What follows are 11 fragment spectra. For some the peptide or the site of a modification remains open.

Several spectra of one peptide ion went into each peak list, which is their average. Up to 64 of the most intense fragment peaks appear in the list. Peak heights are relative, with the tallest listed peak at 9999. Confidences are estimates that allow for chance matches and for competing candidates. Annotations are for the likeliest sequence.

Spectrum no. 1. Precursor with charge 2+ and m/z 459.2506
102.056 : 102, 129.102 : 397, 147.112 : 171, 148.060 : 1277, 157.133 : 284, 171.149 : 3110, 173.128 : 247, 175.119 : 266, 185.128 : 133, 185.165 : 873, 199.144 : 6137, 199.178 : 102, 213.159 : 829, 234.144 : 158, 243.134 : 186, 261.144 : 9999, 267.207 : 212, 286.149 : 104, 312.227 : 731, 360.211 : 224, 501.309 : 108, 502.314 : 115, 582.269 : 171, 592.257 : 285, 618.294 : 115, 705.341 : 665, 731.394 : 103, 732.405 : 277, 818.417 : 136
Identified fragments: y1 +K (147.112), y2 +S (234.144), y6 (592.257), y7 +L (705.341), y8 +L (818.417), b2 +VL (213.159), y1-H2O (129.102), a2 (185.165)
Likeliest peptide: VLLGDADSK [highly likely]
Mods: none
From protein: Inner membrane transporter YcaM (ycaM, P75835)
Residues: 318-326
Order not shown by the fragments: G4-D7

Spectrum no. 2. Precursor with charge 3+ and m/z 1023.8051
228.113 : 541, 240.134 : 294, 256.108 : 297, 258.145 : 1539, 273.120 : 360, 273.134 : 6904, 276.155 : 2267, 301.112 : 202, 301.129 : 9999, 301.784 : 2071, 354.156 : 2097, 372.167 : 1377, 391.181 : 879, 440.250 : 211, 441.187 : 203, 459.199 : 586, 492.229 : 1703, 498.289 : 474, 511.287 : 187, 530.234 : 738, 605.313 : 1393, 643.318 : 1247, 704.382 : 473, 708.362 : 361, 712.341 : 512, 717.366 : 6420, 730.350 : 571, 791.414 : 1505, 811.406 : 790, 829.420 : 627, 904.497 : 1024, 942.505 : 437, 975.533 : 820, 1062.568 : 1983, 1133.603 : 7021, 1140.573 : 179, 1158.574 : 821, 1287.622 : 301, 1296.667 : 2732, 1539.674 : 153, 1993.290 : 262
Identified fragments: y2 +EK (276.155), y3 +D (391.181), y4 +T (492.229), y5 +L (605.313), y6 +V (704.382), y7 +S (791.414), y8 +I (904.497), y9 +A (975.533), y10 +S (1062.568), y11 +A (1133.603), y12 +Y (1296.667), y2-H2O (258.145), b13-NH3 (1539.674)
Likeliest peptide: DDFDPARIAAIY(+79.97)KH(+79.97)YASAISVLTDEK [highly likely]
Mods: phosphorylation on Y12 and phosphorylation on H14
From protein: Tryptophan biosynthesis protein TrpCF (trpC, P00909)
Residues: 67-92
Order not shown by the fragments: D1-H14, E25-K26

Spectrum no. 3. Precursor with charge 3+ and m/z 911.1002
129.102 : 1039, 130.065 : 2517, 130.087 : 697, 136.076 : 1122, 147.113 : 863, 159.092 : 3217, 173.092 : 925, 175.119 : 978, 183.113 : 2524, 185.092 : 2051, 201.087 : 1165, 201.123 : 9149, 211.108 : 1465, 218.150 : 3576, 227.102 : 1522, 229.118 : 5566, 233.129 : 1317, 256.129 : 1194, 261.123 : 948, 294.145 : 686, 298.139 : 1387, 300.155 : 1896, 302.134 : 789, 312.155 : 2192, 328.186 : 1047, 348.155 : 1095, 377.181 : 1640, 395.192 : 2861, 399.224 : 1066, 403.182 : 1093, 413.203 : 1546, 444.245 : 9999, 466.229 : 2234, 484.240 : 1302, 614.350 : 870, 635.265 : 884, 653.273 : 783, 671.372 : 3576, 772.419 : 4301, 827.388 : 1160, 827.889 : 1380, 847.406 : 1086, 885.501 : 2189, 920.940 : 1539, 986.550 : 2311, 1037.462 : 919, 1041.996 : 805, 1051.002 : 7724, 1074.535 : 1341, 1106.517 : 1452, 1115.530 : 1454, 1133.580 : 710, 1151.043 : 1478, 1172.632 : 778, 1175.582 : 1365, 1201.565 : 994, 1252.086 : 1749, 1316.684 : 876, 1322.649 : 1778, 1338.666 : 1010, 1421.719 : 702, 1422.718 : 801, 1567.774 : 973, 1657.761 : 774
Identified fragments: y1 +K (147.113), y2 +A (218.150), y3(2+) +E(+21.98) (185.092), y4 +P (466.229), y13 (1338.666), y15 +TQ (1567.774), y17(2+) +SW (920.940), y19(2+) +PY (1051.002), y20(2+) +E (1115.530), y21(2+) +A (1151.043), y22(2+) +T (1201.565), y23(2+) +T (1252.086), b2 +EV (229.118), y1-H2O (129.102), y1-NH3 (130.087), y19-H2O(2+) (1041.996), y20-H2O(2+) (1106.517), b2-H2O (211.108), b3-H2O (312.155), b4-H2O (413.203), b5-H2O (484.240), a2 (201.123), int(TA) (173.092), int(AE) (201.087), int(EP) (227.102), int(PY-CO) (233.129), int(PY) (261.123), int(AEP) (298.139), int(TAE) (302.134), int(PYS) (348.155), int(TTAE) (403.182), Y immonium (136.076), W immonium (159.092)
Likeliest peptide: EVTTAEPYSWTQGSWTLTGGLPEAK plus a sodium ion in place of a proton (+21.982 Da), site not determined [almost certain]

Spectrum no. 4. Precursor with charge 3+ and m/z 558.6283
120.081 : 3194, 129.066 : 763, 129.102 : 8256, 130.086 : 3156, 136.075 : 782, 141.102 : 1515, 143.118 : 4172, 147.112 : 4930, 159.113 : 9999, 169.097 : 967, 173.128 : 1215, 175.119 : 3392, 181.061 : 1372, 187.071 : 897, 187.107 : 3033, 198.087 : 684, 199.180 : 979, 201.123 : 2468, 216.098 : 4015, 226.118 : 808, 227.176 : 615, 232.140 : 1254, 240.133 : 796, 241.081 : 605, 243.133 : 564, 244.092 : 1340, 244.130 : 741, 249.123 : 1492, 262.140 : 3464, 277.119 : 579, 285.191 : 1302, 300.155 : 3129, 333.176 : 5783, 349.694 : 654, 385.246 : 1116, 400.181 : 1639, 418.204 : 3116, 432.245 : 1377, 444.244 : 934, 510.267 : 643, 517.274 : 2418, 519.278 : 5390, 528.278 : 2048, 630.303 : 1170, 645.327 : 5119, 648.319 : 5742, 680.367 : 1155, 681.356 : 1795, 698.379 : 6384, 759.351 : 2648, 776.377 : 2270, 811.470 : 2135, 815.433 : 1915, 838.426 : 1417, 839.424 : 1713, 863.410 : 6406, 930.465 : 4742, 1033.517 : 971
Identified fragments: y1 +K (147.112), y2 +D (262.140), y3 +A (333.176), y4 +V (432.245), y5 +S (519.278), y6 +E (648.319), y7 +Q (776.377), y8 +S (863.410), y10 +GL (1033.517), b2 +KK(+27.99) (285.191), b4 +NE (528.278), b6 +LG (698.379), b6(2+) (349.694), b7 +L (811.470), y1-H2O (129.102), y1-NH3 (130.086), y2-H2O (244.130), y6-H2O (630.303), y7-NH3 (759.351), b4-H2O (510.267), b6-H2O (680.367), b6-NH3 (681.356), int(SV-CO) (159.113), int(SV-H2O) (169.097), int(LS-CO) (173.128), int(AD) (187.071), int(SV) (187.107), int(SQ-H2O) (198.087), int(LS) (201.123), int(SQ) (216.098), int(EL) (243.133), int(NE) (244.092), int(ELG) (300.155), int(K(+27.99)NE) (400.181)
Likeliest peptide: KK(+27.99)NELGLSQESVADK [about even]; alternatively K(+27.99)KNELGLSQESVADK [less likely]; alternatively (+27.99)-KKNELGLSQESVADK [less likely]
Localization is not certain.

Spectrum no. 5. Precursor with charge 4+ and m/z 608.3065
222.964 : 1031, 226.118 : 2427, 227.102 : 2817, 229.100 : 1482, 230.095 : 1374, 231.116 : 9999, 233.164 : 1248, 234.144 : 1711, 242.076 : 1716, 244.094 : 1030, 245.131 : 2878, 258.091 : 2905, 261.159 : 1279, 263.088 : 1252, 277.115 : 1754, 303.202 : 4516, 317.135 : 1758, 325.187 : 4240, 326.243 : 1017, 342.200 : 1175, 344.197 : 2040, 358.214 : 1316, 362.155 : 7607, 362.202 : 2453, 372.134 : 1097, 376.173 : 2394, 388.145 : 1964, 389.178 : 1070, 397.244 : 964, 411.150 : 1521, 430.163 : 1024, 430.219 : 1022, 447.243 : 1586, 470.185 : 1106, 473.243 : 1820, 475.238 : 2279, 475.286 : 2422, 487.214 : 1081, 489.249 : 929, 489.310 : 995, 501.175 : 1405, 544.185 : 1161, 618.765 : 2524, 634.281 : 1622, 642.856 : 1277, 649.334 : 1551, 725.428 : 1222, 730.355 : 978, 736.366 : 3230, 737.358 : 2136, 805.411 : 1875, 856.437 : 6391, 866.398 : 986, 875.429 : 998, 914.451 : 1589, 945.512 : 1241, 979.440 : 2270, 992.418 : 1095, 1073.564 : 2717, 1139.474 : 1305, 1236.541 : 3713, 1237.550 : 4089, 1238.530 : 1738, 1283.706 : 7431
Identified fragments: y2 +SK (234.144), y3 +Q (362.202), y4 +I (475.286), y6 +HI (725.428), y8 +GY (945.512), y10 +GA (1073.564), y12 +PL (1283.706), y16(2+) (856.437), b2 +VM (231.116), y3-H2O (344.197), int(LLD) (342.200)
Likeliest peptide: VMM(+15.99)LLDPESDPLGAGYHIIQSK [more likely than not]; alternatively VMMLLDP(+15.99)ESDPLGAGYHIIQSK [less likely]; alternatively VM(+15.99)MLLDPESDPLGAGYHIIQSK [less likely]
Localization is not certain.
From protein: Peptidoglycan glycosyltransferase MrdB (mrdB, P0ABG7)
Residues: 211-232

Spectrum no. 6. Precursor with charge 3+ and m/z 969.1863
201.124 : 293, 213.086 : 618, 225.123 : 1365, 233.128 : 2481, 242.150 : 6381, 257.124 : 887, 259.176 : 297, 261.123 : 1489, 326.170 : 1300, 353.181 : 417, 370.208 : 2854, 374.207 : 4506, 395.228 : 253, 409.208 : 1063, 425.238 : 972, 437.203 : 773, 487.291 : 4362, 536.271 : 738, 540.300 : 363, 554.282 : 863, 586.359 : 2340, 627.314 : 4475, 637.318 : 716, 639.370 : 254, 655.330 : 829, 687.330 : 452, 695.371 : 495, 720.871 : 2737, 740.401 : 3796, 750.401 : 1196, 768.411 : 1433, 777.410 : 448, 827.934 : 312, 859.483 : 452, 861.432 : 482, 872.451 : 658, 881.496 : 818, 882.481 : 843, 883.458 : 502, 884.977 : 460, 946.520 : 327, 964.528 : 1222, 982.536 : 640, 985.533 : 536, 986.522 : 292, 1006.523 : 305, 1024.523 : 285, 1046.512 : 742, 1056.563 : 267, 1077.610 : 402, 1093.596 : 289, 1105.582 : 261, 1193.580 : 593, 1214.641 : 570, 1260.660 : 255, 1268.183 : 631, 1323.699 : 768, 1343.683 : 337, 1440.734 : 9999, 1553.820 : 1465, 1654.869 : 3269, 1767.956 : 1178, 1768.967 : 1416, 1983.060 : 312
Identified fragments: y3 +FTK (395.228), y5 +EY (687.330), y7 +LK(+58.01) (986.522), y14 (1768.967), y14(2+) (884.977), y16 +TL (1983.060), y17(2+) +E (1056.563), b2 +LQ (242.150), b3 +Q (370.208), b6 +PDI (695.371), b9 +VET (1024.523), y22-H2O(2+) (1323.699), b2-NH3 (225.123), b3-NH3 (353.181), b7-NH3 (777.410), b9-H2O (1006.523), int(PDI) (326.170), int(PDIV) (425.238), int(PDIVE) (554.282), int(PDIVET) (655.330)
Likeliest peptide: LQQPDIVETLITLPETQLK(+58.01)EYFTK [highly likely]
Mods: carboxymethylation on K19
From protein: PTS system galactitol-specific EIIA component (gatA, P69828)
Residues: 120-143
Order not shown by the fragments: L1-Q2, P4-I6, I11-Q17, L18-K19, E20-Y21, F22-K24

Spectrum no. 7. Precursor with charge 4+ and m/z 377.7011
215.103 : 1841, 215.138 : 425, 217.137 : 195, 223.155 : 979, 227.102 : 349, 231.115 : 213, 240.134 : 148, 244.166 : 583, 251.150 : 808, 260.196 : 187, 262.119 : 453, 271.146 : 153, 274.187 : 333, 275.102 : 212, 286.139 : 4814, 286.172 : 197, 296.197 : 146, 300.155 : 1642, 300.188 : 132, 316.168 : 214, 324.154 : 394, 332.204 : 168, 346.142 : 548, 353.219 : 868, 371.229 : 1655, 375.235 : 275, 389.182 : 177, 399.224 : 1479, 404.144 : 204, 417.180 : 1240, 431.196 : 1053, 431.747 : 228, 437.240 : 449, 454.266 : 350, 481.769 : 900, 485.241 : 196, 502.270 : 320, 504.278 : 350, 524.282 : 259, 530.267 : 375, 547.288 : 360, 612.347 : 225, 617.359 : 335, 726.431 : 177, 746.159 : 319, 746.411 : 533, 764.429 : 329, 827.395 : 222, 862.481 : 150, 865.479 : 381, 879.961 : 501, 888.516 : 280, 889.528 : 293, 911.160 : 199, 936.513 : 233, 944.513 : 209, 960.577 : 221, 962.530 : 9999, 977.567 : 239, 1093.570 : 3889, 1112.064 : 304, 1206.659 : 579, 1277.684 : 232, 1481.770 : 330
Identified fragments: y2 +VR (274.187), y3 +T (375.235), y4 +E (504.278), y5 +I (617.359), y6 +F (764.429), y7 +T (865.479), y8 +P (962.530), y8(2+) (481.769), b2 +VD (215.103), b3 +A (286.139), b4 +I (399.224), y8-H2O (944.513), a4 (371.229), int(DAI) (300.155), int(M(+15.99)PT) (346.142)
Likeliest peptide: VDAIM(+15.99)PTFIETVR [almost certain]
Mods: oxidation on M5
From protein: Esterase YpfH (ypfH, P76561)
Residues: 80-92
Order not shown by the fragments: V1-D2, V12-R13

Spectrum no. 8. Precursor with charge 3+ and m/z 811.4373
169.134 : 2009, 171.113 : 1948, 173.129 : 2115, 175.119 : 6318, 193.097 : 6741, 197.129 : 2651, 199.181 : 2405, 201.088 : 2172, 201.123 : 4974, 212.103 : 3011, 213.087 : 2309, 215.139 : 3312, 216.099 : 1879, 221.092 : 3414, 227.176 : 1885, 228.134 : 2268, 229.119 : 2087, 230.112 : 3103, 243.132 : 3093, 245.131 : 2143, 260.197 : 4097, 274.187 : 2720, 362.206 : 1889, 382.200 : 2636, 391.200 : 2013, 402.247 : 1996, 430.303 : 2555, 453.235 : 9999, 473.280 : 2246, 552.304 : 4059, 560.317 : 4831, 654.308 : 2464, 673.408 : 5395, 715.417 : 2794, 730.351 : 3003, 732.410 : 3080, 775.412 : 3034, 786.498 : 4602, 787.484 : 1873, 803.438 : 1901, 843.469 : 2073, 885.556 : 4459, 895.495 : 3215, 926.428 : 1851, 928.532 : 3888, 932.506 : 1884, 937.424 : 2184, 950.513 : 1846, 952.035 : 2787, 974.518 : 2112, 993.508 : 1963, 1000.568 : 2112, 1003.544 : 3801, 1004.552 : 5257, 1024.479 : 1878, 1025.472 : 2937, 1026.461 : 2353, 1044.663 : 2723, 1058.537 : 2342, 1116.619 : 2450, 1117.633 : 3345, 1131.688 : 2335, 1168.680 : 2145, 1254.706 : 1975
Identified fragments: y1 +R (175.119), y2 +V (274.187), y3 +Q (402.247), y6 +PEF (775.412), y8 +TK (1004.552), y9 +I (1117.633), y10 +H (1254.706), y15(2+) (895.495), y16(2+) +L (952.035)
Likeliest peptide: ESEALLGFLFAHITKPEFQVR [highly likely]
Mods: none
Order not shown by the fragments: E1-L5, G7-A11, T14-K15, P16-F18

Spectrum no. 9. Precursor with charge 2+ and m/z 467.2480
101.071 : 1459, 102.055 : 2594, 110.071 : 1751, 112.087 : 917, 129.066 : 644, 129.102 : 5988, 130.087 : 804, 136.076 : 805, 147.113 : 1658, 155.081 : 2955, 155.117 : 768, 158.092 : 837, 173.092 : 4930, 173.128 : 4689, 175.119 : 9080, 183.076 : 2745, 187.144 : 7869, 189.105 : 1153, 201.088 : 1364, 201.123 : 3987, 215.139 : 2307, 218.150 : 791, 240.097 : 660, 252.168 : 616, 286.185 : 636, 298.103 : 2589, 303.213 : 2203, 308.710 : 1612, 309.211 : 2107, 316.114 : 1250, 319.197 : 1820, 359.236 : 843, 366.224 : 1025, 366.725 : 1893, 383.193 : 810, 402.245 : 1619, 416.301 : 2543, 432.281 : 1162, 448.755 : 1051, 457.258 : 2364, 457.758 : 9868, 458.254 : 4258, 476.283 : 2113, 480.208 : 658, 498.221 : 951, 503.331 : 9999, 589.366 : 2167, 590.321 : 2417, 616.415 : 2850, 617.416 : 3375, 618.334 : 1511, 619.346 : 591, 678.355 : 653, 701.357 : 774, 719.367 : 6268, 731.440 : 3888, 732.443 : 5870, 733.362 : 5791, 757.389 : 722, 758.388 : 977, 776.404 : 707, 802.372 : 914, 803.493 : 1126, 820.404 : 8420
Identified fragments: y1 +K (147.113), y2 +A (218.150), y3 +T (319.197), y4 +L (432.281), y8 (820.404), b2 +LS (201.123), y1-H2O (129.102), y1-NH3 (130.087), a2 (173.128), E immonium (102.055)
Likeliest peptide: LSN(+0.98)GELTAK [almost certain]
Mods: deamidation on N3
From protein: Heat shock protein HslJ (hslJ, P52644)
Residues: 76-84
Order not shown by the fragments: N3-E5

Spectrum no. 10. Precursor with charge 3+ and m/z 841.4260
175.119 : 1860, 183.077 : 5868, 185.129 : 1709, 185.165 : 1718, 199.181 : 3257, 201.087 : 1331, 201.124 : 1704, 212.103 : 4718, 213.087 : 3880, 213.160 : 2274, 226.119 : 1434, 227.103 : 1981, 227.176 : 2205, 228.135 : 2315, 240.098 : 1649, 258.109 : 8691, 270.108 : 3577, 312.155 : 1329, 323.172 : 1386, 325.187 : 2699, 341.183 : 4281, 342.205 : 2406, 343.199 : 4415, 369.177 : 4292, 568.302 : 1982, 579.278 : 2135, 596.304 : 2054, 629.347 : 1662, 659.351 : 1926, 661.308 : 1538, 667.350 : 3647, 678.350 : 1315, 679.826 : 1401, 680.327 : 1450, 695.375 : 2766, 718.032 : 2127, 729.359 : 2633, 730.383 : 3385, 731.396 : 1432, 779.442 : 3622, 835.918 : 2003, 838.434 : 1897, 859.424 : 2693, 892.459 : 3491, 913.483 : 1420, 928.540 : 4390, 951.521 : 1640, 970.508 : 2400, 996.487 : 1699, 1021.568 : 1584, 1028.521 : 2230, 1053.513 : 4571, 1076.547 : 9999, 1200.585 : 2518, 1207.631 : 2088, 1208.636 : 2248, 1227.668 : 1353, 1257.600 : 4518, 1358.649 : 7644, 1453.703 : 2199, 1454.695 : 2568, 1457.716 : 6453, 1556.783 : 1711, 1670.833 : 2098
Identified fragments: y1 +R (175.119), y6 (659.351), y7 +A (730.383), y8 +E (859.424), y9 +H (996.487), y10 +G (1053.513), y11 +F (1200.585), y12 +G (1257.600), y13 +T (1358.649), y13(2+) (679.826), y14 +V (1457.716), y14(2+) (729.359), y15 +V (1556.783), y16 +N (1670.833), y16(2+) (835.918), y17(2+) +L (892.459), y19(2+) +GV (970.508), y21(2+) +PD (1076.547), b2 +EA (201.087), b3 +G (258.109), b2-H2O (183.077), b3-H2O (240.098), int(AL) (185.129), int(VL-CO) (185.165), int(VT) (201.124), int(PD) (213.087), int(VL) (213.160), int(LN) (228.135), int(PDG) (270.108), int(PDGV) (369.177), int(PDGVLN) (596.304), y13(2+) 13C (680.327), y7 13C (731.396)
Likeliest peptide: EAGLPDGVLNVVTGFGHEAGQALS(+27.99)R [almost certain]
Mods: formylation on S24
From protein: NADP/NAD-dependent aldehyde dehydrogenase PuuC (puuC, P23883)
Residues: 209-233
Order not shown by the fragments: E1-A2, P5-D6, G7-V8, G20-S24

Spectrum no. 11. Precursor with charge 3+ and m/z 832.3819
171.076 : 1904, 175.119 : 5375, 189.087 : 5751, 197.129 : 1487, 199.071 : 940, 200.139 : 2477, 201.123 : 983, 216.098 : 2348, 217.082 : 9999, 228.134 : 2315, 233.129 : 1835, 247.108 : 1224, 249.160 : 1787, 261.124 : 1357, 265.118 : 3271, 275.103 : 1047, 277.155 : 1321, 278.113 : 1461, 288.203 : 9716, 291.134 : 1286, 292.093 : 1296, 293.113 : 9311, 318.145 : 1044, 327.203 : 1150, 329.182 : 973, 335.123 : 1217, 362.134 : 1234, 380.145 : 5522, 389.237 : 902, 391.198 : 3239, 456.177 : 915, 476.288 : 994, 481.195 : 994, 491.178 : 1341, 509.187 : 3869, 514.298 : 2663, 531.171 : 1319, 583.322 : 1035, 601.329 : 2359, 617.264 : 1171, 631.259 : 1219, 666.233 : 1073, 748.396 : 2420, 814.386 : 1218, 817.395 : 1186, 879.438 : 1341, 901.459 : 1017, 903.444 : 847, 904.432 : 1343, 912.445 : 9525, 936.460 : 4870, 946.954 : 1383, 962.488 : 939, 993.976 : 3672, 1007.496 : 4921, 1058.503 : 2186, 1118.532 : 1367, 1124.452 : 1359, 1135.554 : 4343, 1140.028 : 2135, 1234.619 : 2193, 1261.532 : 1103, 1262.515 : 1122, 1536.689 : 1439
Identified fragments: y1 +R (175.119), y2 +L (288.203), y4 +PE (514.298), y5 +S (601.329), y6 +F (748.396), y7 +M (879.438), y8 +G (936.460), y9 +A (1007.496), y10 +Q (1135.554), y11 +V (1234.619), y16(2+) (901.459), y18(2+) +E(+21.98)Y (1058.503), y19(2+) +Y (1140.028), b2 +SE (217.082), b3 +Y (380.145), b4 +E(+21.98) (531.171), b9 (1124.452), b10(2+) +H (631.259), y5-H2O (583.322), y10-NH3 (1118.532), b2-H2O (199.071), b3-H2O (362.134), a2 (189.087), int(PV) (197.129), int(VQ-CO) (200.139), int(VQ) (228.134), int(YP-CO) (233.129), int(YP) (261.124), int(EY-CO) (265.118), int(EY-H2O) (275.103), int(EY) (293.113)
Likeliest peptide: SEYEYPVFSHVQAGMFSPELR, carrying a sodium ion in place of a proton (+21.982 Da) at an undetermined site [almost certain]

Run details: The biological source of the sample is Escherichia coli. The fragmentation method was HCD.